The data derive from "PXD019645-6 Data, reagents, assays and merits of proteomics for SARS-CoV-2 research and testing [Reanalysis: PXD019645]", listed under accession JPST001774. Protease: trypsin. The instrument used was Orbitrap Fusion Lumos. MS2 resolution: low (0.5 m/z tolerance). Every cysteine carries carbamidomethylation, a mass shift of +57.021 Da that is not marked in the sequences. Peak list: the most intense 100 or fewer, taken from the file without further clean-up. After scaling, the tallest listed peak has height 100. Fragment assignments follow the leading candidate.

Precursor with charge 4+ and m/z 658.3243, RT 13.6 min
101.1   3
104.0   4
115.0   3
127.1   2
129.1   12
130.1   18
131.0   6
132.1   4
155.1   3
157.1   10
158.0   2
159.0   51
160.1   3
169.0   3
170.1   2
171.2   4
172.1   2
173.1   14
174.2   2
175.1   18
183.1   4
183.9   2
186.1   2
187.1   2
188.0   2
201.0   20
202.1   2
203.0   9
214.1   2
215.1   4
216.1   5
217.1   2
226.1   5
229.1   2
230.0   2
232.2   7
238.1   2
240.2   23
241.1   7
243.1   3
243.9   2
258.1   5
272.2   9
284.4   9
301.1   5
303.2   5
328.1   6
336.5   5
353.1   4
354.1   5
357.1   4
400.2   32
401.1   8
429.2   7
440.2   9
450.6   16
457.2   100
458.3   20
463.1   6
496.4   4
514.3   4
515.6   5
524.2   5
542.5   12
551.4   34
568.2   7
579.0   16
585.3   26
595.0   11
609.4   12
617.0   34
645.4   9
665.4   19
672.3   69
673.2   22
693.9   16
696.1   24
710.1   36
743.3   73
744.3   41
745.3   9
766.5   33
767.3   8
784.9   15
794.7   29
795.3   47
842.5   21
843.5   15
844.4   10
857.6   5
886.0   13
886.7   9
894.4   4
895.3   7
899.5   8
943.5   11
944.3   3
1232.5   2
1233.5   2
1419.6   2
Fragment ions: y5 457.2, y8 743.3, y7 672.3, immonium W 159.0, b14^2 795.3, b12^2 710.1, b10^2 551.4, b11^2 617.0, b13^2 766.5, y4 400.2, y6 585.3, y7 13C 673.2, y9 842.5, y5 13C 458.3, y1 175.1, b16-H2O^2 886.0, y10 943.5, y1-H2O 157.1, b2 203.0, y5-NH3 440.2, a3 272.2, y4 13C 401.1, y6-NH3 568.2, b8^2 429.2, y2 232.2, y3 303.2, b4 357.1, immonium M 104.0, y2-NH3 215.1, b11 1232.5, y2-H2O 214.1, b11 13C 1233.5
Suggested sequence: SDPGHHIIEDMWLGVTVASQGPAGR
Estimated probability: 99%
Competing matches: none in contention
PTMs: none
Elemental formula: C114H176N34O36S
Calculated mass: 2629.2707 Da
Error: -1.0 ppm
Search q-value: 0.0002
Order not shown by the fragments: S1-D2, P3-G4, H5-I8, E9-D10